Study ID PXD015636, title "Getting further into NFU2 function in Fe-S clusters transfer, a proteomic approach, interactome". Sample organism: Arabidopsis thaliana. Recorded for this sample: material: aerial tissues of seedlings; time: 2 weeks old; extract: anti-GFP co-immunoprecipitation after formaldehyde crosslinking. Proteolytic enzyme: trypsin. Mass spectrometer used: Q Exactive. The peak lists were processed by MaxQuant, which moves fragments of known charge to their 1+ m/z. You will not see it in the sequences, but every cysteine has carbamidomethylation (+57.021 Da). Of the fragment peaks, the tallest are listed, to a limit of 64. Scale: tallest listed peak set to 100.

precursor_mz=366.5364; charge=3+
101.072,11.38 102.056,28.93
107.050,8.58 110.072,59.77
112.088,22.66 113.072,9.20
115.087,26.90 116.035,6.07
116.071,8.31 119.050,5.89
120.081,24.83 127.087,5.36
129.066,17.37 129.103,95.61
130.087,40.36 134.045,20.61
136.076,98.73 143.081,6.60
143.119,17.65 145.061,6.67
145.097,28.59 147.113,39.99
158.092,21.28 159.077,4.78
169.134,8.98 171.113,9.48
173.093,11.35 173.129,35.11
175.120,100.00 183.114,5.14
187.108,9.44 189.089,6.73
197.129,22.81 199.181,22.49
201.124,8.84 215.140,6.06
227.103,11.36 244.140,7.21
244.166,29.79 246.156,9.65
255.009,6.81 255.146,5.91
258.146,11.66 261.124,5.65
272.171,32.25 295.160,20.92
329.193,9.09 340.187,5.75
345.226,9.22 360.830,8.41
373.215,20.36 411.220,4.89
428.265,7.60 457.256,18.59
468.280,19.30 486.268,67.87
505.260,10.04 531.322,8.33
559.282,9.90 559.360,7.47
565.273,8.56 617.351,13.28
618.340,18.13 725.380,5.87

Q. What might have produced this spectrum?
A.
1. KPELAGETPR: 0.99

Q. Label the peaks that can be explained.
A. {"imm(E)": 102.056, "imm(R-NH3)": 112.088, "y1-NH3": 158.092, "y1": 175.120, "y2-NH3": 255.146, "y2": 272.171, "y3": 373.215, "b4": 468.280, "y5": 559.282, "b7": 725.380}